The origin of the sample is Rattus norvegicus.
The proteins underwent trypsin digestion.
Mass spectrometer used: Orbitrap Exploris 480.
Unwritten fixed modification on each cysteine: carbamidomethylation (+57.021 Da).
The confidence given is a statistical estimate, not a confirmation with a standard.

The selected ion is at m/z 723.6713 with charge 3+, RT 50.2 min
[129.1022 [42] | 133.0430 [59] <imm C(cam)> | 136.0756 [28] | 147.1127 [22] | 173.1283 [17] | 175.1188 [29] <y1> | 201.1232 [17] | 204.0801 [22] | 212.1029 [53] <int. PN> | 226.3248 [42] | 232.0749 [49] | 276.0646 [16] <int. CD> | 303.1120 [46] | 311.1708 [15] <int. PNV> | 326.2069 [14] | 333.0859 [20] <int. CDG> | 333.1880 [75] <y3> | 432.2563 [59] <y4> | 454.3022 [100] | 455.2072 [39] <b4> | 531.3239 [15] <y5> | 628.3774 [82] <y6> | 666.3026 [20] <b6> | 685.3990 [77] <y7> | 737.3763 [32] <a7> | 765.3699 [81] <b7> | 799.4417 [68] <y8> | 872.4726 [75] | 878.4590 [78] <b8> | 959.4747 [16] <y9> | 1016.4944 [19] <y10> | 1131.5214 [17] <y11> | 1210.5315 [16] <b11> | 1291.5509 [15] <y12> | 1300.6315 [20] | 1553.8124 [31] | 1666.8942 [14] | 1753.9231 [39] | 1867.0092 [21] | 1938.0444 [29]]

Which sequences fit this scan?
SMVHPNVICDGCNGPVVGTR
Confidence: very strong
Likely also present: ACALSIAESCRPGDKVPPIK (3+, m/z 723.71): y1 147.1127, b2 232.0749, b3 303.1120, y4 454.3022, y14 1553.8124, y15 1666.8942, y16 1753.9231, y17 1867.0092, y18 1938.0444